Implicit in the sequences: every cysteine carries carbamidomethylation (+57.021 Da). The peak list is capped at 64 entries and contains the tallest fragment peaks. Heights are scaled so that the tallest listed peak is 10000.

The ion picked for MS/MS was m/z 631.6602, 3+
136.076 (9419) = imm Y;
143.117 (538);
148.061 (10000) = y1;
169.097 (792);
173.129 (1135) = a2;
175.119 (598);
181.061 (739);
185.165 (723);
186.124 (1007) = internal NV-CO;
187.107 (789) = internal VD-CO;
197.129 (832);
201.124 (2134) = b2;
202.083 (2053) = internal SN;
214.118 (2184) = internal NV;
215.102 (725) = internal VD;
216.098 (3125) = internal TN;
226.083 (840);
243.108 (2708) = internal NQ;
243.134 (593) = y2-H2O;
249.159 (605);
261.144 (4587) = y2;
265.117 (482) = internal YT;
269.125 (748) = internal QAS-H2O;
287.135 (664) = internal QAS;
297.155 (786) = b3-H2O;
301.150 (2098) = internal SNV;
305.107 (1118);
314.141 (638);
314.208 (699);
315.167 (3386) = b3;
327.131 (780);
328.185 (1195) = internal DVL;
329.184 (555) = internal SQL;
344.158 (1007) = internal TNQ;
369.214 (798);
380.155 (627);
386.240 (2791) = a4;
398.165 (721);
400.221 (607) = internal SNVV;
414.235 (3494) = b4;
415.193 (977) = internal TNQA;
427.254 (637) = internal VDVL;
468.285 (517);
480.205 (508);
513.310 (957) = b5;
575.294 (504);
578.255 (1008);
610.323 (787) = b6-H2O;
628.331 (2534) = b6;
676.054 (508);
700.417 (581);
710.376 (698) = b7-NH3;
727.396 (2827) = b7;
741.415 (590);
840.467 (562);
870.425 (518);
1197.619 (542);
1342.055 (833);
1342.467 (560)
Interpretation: LSNVVDVLYTNQASQLE - 0.99
Modified residues: none; Chemical formula: C82H133N21O30; Intensity explained: 79%; Observed mass: 1891.959 Da; Stretches of unproven order: L1-S2, L8-Q15

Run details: This sample is of Sordaria macrospora origin. The sample: genotype: wild type; medium: SWG medium. The protease used was trypsin. Setup: Q Exactive HF, HCD.